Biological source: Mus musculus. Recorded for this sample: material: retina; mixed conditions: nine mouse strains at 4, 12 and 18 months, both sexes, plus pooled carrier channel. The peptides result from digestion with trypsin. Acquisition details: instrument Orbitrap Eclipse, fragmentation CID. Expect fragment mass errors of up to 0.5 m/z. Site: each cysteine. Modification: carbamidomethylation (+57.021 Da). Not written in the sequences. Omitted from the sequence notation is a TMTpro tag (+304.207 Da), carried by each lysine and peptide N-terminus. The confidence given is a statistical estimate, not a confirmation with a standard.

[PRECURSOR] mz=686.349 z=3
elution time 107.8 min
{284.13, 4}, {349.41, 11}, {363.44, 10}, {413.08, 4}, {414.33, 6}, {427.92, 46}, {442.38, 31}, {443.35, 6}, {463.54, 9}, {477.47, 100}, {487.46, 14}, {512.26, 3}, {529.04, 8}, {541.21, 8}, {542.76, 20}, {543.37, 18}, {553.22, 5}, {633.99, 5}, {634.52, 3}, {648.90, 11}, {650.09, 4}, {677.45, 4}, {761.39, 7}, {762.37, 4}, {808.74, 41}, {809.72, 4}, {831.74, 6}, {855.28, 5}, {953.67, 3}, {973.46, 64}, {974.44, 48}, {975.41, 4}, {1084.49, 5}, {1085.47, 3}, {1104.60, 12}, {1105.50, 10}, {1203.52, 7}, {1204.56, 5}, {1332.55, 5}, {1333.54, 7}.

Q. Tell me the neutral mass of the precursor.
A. By the relation M = (m/z − 1.00728) × 3, M is 2056.025 Da.

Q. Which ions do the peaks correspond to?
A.
477.47  b5++
973.46  y7
974.44  y7 iso1
427.92  b4++
808.74  y12++
442.38  b1
542.76  b6++
487.46  y7++
1104.60  y8
648.90  b8++
1105.50  y8 iso1
363.44  b3++
1203.52  y9
761.39  y5
443.35  b1 iso1
414.33  a1
1204.56  y9 iso1
1084.49  b6
1332.55  y10
1085.47  b6 iso1
953.67  b5

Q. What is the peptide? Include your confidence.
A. HPWEVMPDLYFYR, probability 0.99

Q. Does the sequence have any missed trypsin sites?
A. No, none.

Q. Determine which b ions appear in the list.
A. b1, b3, b4, b5, b6 and b8.